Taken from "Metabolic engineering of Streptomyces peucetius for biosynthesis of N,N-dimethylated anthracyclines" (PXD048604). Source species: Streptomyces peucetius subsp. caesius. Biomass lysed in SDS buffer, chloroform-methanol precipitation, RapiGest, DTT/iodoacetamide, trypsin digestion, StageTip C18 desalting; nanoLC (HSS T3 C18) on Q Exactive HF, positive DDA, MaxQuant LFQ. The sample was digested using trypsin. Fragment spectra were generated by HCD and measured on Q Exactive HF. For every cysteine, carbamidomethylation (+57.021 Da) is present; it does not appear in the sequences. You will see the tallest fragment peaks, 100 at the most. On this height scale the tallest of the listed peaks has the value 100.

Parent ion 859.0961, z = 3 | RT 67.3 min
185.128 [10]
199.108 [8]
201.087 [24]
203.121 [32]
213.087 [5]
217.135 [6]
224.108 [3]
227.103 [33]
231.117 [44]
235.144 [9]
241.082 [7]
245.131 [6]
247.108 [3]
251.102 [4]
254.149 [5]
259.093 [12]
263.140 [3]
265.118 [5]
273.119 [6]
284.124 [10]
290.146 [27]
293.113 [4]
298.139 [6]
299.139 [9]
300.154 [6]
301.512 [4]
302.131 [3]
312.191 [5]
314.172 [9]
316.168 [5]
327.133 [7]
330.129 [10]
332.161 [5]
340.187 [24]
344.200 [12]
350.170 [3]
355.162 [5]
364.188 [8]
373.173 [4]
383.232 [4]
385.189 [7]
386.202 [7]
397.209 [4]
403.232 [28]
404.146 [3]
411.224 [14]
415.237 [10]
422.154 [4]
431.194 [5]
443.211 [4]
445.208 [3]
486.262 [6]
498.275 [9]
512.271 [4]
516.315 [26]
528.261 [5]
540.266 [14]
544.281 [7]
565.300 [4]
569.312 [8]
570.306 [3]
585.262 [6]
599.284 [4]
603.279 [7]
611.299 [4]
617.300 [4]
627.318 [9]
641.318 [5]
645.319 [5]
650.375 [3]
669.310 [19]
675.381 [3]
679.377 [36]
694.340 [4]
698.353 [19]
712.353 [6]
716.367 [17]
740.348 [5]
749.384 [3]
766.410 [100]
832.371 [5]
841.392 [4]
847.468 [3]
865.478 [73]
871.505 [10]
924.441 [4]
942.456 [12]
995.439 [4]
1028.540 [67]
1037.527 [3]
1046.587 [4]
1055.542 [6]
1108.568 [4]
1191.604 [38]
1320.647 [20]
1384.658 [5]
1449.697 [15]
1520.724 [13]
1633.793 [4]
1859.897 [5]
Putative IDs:
  VMIAETAPEIAEEYYVSYLLDR, 0.99
Mods: none | Calculated mass: 2574.2564 Da | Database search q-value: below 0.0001 | Measured neutral mass: 2574.266 Da
Annotation: 290.146 y2 +DR, 403.232 y3 +L, 516.315 y4 +L, 679.377 y5 +Y, 340.187 y5(2+), 766.410 y6 +S, 865.478 y7 +V, 1028.540 y8 +Y, 1191.604 y9 +Y, 1320.647 y10 +E, 1449.697 y11 +E, 1520.724 y12 +A, 1633.793 y13 +I, 1859.897 y15 +PE, 231.117 b2 +VM, 344.200 b3 +I, 415.237 b4 +A, 544.281 b5 +E, 645.319 b6 +T, 716.367 b7 +A, 942.456 b9 +PE, 1055.542 b10 +I, 1384.658 b13 +AEE, 273.119 y2-17, 386.202 y3-17, 749.384 y6-17, 847.468 y7-18, 627.318 b6-18, 698.353 b7-18, 924.441 b9-18, 1037.527 b10-18, 1108.568 b11-18, 203.121 a2, 185.128 int IA, 199.108 int PE-28, 201.087 int AE, 217.135 int MI-28, 227.103 int PE, 235.144 int YV-28, 241.082 int EE-18, 245.131 int MI, 251.102 int SY, 259.093 int EE, 263.140 int YV, 265.118 int EY-28, 293.113 int EY, 298.139 int APE, 299.139 int YY-28, 314.172 int IAE, 316.168 int MIA, 327.133 int YY, 330.129 int AEE, 332.161 int YVS-18, 350.170 int YVS, 364.188 int SYL, 373.173 int AETA, 404.146 int EEY-18, 411.224 int APEI, 422.154 int EEY, 443.211 int EIAE, 445.208 int MIAE, 540.266 int PEIAE, 669.310 int PEIAEE